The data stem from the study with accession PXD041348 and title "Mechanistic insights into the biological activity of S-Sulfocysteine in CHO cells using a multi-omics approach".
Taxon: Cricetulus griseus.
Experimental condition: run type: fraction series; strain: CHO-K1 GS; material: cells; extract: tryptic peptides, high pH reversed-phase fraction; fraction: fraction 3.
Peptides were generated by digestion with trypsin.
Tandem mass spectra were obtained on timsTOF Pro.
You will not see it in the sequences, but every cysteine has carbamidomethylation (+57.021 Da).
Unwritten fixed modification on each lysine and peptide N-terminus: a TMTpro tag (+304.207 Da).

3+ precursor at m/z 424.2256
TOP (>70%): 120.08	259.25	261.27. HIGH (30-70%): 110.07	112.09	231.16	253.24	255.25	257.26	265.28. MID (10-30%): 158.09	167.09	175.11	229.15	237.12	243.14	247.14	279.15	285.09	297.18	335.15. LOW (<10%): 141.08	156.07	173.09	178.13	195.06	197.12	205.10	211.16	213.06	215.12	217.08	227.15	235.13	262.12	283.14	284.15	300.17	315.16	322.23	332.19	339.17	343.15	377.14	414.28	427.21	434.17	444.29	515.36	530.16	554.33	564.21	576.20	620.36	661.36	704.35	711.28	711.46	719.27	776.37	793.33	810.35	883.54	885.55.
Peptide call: RVFNDCR
Estimated probability: 95%
Runners-up: nothing close
Mods: only the fixed ones
Formula: C47[13C]7H88N16[15N]2O15S
Theoretical neutral mass: 1269.6573 Da
Intensity explained: 21%
Residues the ladder does not order: N4-D5, C6-R7
Fragment matches: R-NH3 immonium at 112.09, F immonium at 120.08, y(1)-NH3 at 158.09, y(3)-NH3++ at 217.08, b(1)++ at 231.16, y(2) at 335.15, y(4) at 564.21, y(5) at 711.28, y(6)-NH3 at 793.33, y(6) at 810.35